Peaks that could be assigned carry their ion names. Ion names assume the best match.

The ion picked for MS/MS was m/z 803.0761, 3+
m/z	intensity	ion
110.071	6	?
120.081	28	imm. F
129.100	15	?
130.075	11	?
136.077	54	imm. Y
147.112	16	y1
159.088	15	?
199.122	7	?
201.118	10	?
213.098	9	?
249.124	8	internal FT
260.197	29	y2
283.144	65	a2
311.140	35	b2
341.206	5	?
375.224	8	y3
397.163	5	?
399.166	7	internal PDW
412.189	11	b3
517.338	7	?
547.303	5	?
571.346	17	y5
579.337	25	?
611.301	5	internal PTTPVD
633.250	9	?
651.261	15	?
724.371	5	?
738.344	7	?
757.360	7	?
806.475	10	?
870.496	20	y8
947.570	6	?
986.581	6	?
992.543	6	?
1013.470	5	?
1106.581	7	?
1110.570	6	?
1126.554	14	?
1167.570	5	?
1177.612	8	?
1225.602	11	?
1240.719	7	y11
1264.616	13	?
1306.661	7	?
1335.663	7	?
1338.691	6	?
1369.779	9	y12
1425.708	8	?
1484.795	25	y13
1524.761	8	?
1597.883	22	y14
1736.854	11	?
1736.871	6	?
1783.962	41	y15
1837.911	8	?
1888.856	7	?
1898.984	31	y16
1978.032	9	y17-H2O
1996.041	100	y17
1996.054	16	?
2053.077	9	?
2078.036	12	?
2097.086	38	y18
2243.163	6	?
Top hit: YFTPDWLDETRIPTTPVDLK - very strong, 99%
Modifications: none
Formula: C112H167N25O34
Mass error: -1.8 ppm
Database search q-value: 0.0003

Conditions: Digestion: trypsin.